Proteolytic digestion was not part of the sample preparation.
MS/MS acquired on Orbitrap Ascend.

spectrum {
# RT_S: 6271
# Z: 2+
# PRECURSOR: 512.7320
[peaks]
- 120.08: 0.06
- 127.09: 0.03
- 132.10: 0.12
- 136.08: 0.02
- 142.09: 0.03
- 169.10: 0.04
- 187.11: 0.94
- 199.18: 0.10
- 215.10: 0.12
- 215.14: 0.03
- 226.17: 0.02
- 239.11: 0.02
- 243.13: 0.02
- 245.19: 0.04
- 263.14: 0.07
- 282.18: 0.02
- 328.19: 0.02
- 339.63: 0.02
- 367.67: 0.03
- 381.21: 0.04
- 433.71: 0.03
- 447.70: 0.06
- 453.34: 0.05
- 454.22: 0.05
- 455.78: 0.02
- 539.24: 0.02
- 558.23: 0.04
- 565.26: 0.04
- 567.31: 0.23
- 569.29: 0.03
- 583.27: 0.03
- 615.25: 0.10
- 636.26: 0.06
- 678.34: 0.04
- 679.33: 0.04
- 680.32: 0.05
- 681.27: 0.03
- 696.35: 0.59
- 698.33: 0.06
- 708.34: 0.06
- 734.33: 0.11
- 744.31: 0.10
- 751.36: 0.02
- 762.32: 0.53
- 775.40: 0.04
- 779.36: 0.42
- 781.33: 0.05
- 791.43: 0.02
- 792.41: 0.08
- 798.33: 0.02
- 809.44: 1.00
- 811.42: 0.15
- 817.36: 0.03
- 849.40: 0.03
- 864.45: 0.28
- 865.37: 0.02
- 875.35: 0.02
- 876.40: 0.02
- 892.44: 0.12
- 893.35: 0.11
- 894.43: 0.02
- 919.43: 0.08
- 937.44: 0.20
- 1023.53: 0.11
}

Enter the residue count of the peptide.
Length: 9 residues.

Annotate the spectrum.
132.10: y1, 263.14: y2, 239.11: b2, 558.23: b5, 615.25: b6, 762.32: b7, 744.31: b7-18, 875.35: b8-18, 734.33: a7, 120.08: immonium F

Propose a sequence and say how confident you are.
THDGFGFML
How sure: confident, 99%

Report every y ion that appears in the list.
y1 and y2.

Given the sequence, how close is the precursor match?
The calculated m/z is 512.7315, so the error is +1.0 ppm.

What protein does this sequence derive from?
Delta(14)-sterol reductase TM7SF2 (TM7SF2, O76062), residues 251 to 259.

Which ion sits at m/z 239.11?
Ion b2 is the peak at m/z 239.11: the first 2 residues (TH), charge 1+.